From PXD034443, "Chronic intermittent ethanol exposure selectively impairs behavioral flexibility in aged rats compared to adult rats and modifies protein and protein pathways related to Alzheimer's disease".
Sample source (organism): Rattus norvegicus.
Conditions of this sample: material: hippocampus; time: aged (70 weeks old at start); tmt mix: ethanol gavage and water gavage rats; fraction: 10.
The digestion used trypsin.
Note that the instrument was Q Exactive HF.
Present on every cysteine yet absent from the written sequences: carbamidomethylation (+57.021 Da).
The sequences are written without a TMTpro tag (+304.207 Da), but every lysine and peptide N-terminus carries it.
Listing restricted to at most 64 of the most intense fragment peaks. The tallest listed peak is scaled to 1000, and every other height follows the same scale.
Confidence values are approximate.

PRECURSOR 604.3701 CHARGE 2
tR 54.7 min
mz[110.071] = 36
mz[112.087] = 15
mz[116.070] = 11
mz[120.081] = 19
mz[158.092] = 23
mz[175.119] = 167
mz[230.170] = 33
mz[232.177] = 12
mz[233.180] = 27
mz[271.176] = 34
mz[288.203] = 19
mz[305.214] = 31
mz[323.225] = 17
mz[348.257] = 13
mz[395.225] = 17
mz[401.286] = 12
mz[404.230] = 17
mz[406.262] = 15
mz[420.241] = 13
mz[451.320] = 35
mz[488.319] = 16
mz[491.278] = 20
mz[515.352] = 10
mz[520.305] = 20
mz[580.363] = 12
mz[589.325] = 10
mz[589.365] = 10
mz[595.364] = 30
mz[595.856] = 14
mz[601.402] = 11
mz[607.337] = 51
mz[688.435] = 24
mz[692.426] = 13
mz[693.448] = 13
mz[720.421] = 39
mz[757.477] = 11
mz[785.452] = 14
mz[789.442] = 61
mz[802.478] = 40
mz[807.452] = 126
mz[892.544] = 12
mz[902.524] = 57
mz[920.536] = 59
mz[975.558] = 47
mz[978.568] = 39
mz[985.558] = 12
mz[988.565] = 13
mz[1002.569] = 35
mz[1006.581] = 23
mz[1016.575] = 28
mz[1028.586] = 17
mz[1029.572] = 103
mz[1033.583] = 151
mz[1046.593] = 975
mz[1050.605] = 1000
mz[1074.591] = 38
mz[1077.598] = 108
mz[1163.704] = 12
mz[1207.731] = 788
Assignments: 112.087 Imm-R-17, 158.092 y1-17, 175.119 y1, 271.176 y2-17, 288.203 y2, 305.214 whole tag, 401.286 y3, 406.262 b1, 488.319 y4, 520.305 b2, 589.325 b3-18, 595.364 parent-18^2, 595.856 parent-17^2, 601.402 y5, 607.337 b3, 688.435 y6, 692.426 a4, 720.421 b4, 785.452 y7-17, 789.442 b5-18, 802.478 y7, 807.452 b5, 892.544 a6, 902.524 b6-18, 920.536 b6, 1207.731 parent
Possible sequences:
1) TNSLSLIR	99%
Modified residues: only the fixed ones | Elemental formula: C46[13C]7H95N13[15N]2O16 | Backbone bonds with an ion: 7 of 7 | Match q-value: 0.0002 | Species: Rattus norvegicus | Neutral mass: 1206.726 Da | Residues the ladder does not order: none